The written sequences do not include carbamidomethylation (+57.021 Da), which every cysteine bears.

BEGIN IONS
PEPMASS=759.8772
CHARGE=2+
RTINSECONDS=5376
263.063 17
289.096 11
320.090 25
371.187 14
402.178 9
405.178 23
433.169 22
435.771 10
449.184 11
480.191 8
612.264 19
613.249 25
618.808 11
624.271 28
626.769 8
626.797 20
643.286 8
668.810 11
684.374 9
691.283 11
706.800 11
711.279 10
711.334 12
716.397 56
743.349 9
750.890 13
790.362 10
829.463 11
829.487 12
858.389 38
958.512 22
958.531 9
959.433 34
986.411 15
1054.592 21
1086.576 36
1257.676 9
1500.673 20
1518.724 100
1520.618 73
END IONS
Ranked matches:
- DM(+15.99)GIQELAEQLQK | 0.90
Modifications: oxidation on M2 | Formula: C63H107N17O24S | Mass error: +0.2 ppm | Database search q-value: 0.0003 | Species: Rattus norvegicus | Measured neutral mass: 1517.740 Da | Order not shown by the fragments: D1-G3, A8-K13
Labelled peaks: 716.40: y6, 829.49: y7, 958.51: y8, 1086.58: y9, 320.09: b3, 433.17: b4, 986.41: b9-NH3, 405.18: a4

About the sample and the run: The sample material stems from Rattus norvegicus. Sample conditions: material: microglia sorted from substantia nigra; extract: tryptic peptides (SP3). The proteins had been digested by trypsin. Acquisition instrument: timsTOF Pro 2.